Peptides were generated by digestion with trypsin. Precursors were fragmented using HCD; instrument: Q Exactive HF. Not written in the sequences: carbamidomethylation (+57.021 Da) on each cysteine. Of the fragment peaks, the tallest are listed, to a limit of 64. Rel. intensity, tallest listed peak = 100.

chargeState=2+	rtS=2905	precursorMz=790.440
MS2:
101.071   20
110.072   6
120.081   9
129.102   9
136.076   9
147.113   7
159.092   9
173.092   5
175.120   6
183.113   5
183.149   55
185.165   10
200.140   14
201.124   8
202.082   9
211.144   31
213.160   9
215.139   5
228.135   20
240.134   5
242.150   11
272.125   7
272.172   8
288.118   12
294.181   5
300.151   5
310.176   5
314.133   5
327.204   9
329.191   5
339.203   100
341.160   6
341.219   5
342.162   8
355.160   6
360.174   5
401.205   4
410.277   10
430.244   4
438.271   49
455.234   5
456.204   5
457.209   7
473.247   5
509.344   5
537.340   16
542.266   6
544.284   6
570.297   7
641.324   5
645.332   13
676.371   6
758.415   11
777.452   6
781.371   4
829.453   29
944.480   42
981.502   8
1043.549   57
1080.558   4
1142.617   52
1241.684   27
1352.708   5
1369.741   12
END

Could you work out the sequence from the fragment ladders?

The precursor m/z of 790.440 at charge 2+ translates to a neutral mass of 1578.865 Da.

y series, read from the C-terminus, beginning at water plus a proton (19.018):
y1 175.120: +156.102 = R
y2 272.172: +97.052 = P
y3 329.191: +57.019 = G
y4 430.244: +101.053 = T
y5 544.284: +114.040 = N
y6 645.332: +101.048 = T
y7 758.415: +113.083 = L/I
y8 829.453: +71.038 = A
y9 944.480: +115.027 = D
y10 1043.549: +99.069 = V
y11 1142.617: +99.068 = V
y12 1241.684: +99.067 = V
y13 1369.741: +128.057 = Q
From the final y ion to the whole peptide (MH+): 210.13 = maybe L/I + P; order not shown

b series, read from the N-terminus, beginning at a proton (1.007):
b2 211.144: +210.137 = maybe L/I + P; order not shown
b3 339.203: +128.059 = Q
b4 438.271: +99.068 = V
b5 537.340: +99.069 = V

From these steps alone: <210.137>QVVVDALTNTGPR. I and L are not distinguished.

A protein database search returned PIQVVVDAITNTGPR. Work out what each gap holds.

The gap of 210.137 is PI, calculated 210.137.
Total: 1578.873 Da calculated, 1578.865 Da from the precursor.

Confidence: high, 99%
What each peak is:
mz,ion
339.20,b3
1043.55,y10
183.15,a2
1142.62,y11
438.27,b4
944.48,y9
211.14,b2
829.45,y8
1241.68,y12
101.07,imm Q
228.14,int QV
537.34,b5
200.14,int QV-CO
645.33,y6
1369.74,y13
758.42,y7
242.15,int IQ
410.28,a4
327.20,int QVV
272.17,y2
175.12,y1
676.37,y13-H2O++
544.28,y5
329.19,y3
509.34,a5
341.22,int IQV
1352.71,y13-NH3
215.14,int IT
401.21,int DAIT
430.24,y4